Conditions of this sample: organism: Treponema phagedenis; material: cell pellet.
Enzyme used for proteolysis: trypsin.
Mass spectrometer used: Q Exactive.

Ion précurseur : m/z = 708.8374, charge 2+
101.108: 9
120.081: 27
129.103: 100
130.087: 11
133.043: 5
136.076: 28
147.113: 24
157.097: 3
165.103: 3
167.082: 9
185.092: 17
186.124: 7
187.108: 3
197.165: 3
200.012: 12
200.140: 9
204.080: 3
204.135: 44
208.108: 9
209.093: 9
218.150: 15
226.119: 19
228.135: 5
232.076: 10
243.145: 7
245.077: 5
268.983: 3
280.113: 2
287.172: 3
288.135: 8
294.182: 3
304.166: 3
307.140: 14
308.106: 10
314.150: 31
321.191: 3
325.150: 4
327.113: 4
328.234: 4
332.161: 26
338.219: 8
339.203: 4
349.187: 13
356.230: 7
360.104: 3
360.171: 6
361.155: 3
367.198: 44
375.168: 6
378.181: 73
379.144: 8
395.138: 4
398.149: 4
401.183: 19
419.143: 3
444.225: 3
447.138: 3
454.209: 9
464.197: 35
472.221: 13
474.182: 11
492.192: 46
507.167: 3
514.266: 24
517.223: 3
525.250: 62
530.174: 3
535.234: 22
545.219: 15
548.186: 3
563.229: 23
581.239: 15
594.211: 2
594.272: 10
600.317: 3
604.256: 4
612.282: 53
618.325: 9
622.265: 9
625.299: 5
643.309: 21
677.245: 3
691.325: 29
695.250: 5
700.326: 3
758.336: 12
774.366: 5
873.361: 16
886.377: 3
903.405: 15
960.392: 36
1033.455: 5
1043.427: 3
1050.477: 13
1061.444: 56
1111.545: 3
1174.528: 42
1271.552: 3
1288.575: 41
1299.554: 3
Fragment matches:
101.108: a1
120.081: imm F
129.103: y1-H2O
130.087: y1-NH3
136.076: imm Y
147.113: y1
186.124: y2-H2O
187.108: y2-NH3
204.135: y2
226.119: b2-NH3
243.145: b2
328.234: a3
338.219: b3-H2O
339.203: b3-NH3
349.187: y3-H2O
356.230: b3
360.104: int(DDE)
367.198: y3
419.143: int(TSDD)
447.138: int(SDDE)
514.266: y4
517.223: b9-NH3^2+
625.299: y5-H2O
643.309: y5
700.326: p-NH3^2+
758.336: y6
774.366: b7
873.361: y7
886.377: b8-NH3
903.405: b8
960.392: y8
1033.455: b9-NH3
1043.427: y9-H2O
1050.477: b9
1061.444: y9
1174.528: y10
1271.552: y11-NH3
1288.575: y11
Sequences that fit:
1. KNLTSDDEFYGK	99%
Modified residues: none
Theoretical neutral mass: 1415.6569 Da
Precursor error: +2.4 ppm
Share of listed intensity explained: 47%
Bond coverage: 11 of 11
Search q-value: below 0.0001
Neutral mass: 1415.660 Da